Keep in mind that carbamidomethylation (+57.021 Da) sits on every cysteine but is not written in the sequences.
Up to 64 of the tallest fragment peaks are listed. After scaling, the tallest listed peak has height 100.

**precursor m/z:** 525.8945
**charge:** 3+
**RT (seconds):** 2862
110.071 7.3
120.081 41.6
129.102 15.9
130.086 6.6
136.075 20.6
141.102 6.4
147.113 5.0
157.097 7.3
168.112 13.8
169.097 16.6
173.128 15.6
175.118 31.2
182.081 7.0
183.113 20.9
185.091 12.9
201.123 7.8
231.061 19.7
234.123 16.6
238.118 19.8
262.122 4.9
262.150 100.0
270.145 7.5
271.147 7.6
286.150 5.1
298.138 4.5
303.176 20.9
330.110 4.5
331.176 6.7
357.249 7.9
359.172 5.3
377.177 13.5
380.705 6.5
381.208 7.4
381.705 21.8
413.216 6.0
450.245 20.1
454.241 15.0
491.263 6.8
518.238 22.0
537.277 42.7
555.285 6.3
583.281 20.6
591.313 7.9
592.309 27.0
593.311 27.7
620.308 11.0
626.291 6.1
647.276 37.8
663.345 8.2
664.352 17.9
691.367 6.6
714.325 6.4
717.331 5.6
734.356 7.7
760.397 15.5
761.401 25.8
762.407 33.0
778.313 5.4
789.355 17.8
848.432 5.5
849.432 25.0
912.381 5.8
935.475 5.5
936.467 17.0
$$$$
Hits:
- RM(+15.99)VDEMNM(+15.99)SFQR (0.90)
- RM(+15.99)VDEM(+15.99)NMSFQR (0.10)
Localization is not certain.
Backbone bonds with an ion: 7 of 11 | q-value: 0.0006 | Measured neutral mass: 1574.662 Da | Order not fixed by the main ion series: R1-D4, N7-M8
Peak annotations (top candidate):
mz,ion
120.081,imm(F)
175.118,y1
286.150,y2-NH3
303.176,y2
450.245,y3
454.241,b4-CH4SO
518.238,b4
537.277,y4
583.281,b5-CH4SO
647.276,b5
714.325,b6-CH4SO
734.356,y6-CH4SO
778.313,b6

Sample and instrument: Digest: trypsin. Measurements were performed with Q Exactive Plus as the instrument.